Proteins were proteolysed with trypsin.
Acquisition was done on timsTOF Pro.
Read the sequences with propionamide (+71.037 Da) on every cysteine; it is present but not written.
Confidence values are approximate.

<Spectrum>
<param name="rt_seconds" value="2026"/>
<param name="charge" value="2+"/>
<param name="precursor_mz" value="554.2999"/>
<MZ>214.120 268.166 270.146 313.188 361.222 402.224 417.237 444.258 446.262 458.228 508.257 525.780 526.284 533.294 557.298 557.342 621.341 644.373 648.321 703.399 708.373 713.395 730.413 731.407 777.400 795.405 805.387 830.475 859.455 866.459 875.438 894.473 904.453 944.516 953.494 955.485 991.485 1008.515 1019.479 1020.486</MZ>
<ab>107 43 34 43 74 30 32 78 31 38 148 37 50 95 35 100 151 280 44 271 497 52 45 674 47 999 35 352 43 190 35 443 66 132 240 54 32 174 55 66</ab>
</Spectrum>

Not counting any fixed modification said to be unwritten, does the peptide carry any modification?
Yes. Present: oxidation on M7.

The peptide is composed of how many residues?
Its length is 10 residues.

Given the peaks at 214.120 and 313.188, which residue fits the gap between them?
The interval measures 99.068 and matches valine (V), residue mass 99.068.

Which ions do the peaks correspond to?
361.22: y3
508.26: y4
621.34: y5
708.37: y6
795.41: y7
894.47: y8
1008.52: y9
214.12: b2
313.19: b3
444.26: y4-CH4SO
557.34: y5-CH4SO
644.37: y6-CH4SO
731.41: y7-CH4SO
777.40: y7-H2O
830.48: y8-CH4SO
944.52: y9-CH4SO
991.49: y9-NH3

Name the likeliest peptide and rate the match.
#1 VNVSSIM[+15.9949]SVR	very strong

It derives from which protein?
Carbonyl reductase [NADPH] 1 (CBR1, P16152), residues 136 to 145.

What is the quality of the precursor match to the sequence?
From the calculated m/z, 554.2950, an error of +8.9 ppm follows.

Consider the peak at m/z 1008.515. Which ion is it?
That's y9 at m/z 1008.515, in other words the last 9 residues (NVSSIMSVR), charge 1+.

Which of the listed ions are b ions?
b2 and b3.